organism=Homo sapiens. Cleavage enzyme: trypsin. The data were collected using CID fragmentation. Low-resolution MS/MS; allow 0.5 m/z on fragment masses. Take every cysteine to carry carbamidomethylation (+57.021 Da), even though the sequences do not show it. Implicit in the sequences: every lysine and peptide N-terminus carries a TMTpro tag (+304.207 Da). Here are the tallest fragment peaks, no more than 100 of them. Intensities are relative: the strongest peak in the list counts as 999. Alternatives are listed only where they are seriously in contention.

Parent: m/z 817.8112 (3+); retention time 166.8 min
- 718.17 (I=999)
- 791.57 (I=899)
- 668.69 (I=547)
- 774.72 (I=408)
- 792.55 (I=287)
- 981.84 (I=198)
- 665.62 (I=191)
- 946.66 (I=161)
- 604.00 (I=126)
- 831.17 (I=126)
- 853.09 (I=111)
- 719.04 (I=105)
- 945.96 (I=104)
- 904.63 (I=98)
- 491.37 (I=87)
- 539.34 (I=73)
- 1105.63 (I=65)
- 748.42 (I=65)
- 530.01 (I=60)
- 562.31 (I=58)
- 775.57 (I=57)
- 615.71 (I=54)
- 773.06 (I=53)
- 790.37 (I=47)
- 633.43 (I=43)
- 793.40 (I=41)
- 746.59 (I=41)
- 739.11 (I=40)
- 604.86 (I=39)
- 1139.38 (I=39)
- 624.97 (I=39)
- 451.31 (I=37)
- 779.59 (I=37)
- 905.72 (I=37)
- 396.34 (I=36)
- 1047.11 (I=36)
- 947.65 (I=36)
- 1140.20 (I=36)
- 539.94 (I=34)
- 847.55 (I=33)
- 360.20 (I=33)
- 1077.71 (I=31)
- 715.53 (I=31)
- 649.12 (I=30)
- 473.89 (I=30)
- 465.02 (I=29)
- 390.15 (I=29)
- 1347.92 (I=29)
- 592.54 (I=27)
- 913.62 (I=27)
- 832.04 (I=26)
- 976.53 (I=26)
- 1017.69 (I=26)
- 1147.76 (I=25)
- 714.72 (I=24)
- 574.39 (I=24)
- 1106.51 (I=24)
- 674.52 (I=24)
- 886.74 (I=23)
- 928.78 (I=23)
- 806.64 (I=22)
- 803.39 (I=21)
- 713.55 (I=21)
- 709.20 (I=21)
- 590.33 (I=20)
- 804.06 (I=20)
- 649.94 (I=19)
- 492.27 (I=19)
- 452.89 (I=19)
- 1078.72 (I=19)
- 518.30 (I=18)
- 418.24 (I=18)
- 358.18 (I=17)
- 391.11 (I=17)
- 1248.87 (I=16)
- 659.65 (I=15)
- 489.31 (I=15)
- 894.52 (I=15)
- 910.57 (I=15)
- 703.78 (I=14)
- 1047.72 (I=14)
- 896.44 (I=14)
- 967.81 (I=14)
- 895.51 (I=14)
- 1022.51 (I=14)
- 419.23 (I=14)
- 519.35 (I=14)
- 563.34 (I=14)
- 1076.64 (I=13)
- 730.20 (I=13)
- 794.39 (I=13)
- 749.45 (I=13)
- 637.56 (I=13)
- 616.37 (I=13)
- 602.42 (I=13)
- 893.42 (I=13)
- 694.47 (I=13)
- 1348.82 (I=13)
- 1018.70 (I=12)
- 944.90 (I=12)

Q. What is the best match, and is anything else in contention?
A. LSQLSIMEEVLIPDQK (99%)

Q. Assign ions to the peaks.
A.
- y1 +K, 451.31
- y4 +PDQ, 791.57
- y5 +I, 904.63
- b3 +LSQ, 633.43
- b4 +L, 746.59
- b6 +SI, 946.66
- b7 +M, 1077.71
- b8^2+ +E, 604.00
- b9^2+ +E, 668.69
- b10^2+ +V, 718.17
- b11^2+ +L, 774.72
- b12^2+ +I, 831.17
- y4 13C, 792.55
- y5 13C, 905.72
- b6 13C, 947.65
- b7 13C, 1078.72

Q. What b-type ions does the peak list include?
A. b3, b4, b6, b7, b8, b9, b10, b11 and b12.

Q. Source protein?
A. F-box/LRR-repeat protein 3 (FBXL3, Q9UKT7), residues 387 to 402.